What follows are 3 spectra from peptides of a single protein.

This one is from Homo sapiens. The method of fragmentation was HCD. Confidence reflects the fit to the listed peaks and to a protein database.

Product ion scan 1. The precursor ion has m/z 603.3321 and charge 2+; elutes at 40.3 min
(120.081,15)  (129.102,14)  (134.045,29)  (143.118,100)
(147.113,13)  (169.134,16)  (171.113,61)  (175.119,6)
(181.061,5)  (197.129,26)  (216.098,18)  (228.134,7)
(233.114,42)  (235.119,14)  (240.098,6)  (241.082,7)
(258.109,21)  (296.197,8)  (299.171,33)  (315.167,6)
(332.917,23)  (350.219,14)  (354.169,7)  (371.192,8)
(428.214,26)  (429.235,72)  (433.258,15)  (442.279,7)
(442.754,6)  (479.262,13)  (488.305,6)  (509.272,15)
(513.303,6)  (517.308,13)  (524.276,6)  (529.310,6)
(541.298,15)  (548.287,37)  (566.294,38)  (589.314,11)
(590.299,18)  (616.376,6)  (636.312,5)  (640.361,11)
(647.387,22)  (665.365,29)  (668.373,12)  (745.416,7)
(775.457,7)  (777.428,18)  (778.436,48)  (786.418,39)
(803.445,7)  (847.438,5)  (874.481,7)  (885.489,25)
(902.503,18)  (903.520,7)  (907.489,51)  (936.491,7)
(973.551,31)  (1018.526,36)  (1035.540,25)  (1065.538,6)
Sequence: AVQELVHPVVD - 0.99
Annotation:
y1 +D: 134.045
y2 +V: 233.114
y4 +PV: 429.235
y5 +H: 566.294
y6 +V: 665.365
y7 +L: 778.436
y8 +E: 907.489
y9 +Q: 1035.540
b2 +AV: 171.113
b3 +Q: 299.171
b4 +E: 428.214
b5 +L: 541.298
b6 +V: 640.361
b7 +H: 777.428
b8 +P: 874.481
b9 +V: 973.551
y5-H2O: 548.287
y9-NH3: 1018.526
y9-H2O(2+): 509.272
b5-NH3: 524.276
a2: 143.118
a5: 513.303
int. PV-CO: 169.134
int. PV: 197.129
int. VQ: 228.134
int. HP: 235.119
int. QE-H2O: 240.098
int. QE: 258.109
int. PVV: 296.197
int. LVH: 350.219
int. QEL: 371.192
int. VHPV: 433.258
int. ELVH: 479.262

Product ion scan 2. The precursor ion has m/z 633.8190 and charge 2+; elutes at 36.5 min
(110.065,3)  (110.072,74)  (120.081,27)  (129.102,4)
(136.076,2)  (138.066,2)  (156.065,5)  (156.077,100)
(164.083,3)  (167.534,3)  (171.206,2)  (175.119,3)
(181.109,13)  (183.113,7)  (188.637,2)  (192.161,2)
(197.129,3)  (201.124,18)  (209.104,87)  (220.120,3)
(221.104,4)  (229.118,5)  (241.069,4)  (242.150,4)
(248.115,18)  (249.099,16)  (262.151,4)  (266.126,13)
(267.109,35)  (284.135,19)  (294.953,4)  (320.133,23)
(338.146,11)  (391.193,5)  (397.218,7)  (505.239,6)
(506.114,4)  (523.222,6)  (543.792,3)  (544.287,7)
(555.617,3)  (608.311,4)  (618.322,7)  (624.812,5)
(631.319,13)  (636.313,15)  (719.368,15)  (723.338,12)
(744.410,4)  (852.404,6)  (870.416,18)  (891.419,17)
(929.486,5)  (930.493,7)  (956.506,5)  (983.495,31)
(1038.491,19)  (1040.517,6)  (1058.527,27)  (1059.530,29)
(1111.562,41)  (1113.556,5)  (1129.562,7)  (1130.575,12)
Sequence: HAEGQLSFIQH - 0.99
Annotation:
y1 +H: 156.077
y2 +Q: 284.135
y3 +I: 397.218
y4 +F: 544.287
y5 +S: 631.319
y6 +L: 744.410
y8 +GQ: 929.486
y9 +E: 1058.527
y10 +A: 1129.562
b2 +HA: 209.104
b3 +E: 338.146
b5 +GQ: 523.222
b6 +L: 636.313
b7 +S: 723.338
b8 +F: 870.416
b9 +I: 983.495
b10 +Q: 1111.562
y1-H2O: 138.066
y2-H2O: 266.126
y2-NH3: 267.109
y9-H2O: 1040.517
b3-H2O: 320.133
b8-H2O: 852.404
a2: 181.109
a6: 608.311
p-H2O(2+): 624.812
int. LS-H2O: 183.113
int. LS: 201.124
int. QL: 242.150
immonium H: 110.072
immonium F: 120.081
y9 13C: 1059.530

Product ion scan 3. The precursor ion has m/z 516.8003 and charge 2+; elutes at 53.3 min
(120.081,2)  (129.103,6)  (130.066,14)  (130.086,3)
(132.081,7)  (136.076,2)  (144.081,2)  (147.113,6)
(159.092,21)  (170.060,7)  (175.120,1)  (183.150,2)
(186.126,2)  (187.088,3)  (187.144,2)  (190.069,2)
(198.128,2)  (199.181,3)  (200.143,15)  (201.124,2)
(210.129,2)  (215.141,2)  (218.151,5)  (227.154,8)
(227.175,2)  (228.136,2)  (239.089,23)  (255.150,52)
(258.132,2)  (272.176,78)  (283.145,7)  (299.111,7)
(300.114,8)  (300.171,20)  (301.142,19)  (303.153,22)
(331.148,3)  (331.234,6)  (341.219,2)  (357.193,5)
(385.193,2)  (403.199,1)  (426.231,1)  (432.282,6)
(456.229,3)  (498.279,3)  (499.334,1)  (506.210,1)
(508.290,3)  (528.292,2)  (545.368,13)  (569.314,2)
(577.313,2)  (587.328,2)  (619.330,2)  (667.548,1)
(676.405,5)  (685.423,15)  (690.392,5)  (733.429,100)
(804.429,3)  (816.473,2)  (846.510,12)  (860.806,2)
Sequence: WLGMITLAK - 0.99
Annotation:
y1 +K: 147.113
y2 +A: 218.151
y3 +L: 331.234
y4 +T: 432.282
y5 +I: 545.368
y6 +M: 676.405
y7 +G: 733.429
y8 +L: 846.510
b2 +WL: 300.171
b3 +G: 357.193
y1-H2O: 129.103
y1-NH3: 130.086
y2-NH3: 201.124
a2: 272.176
p-NH3(2+): 508.290
int. IT-CO: 187.144
int. IT: 215.141
int. GMIT: 403.199
immonium W: 159.092

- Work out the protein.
  CCR4-NOT transcription complex subunit 1 (CNOT1, A5YKK6).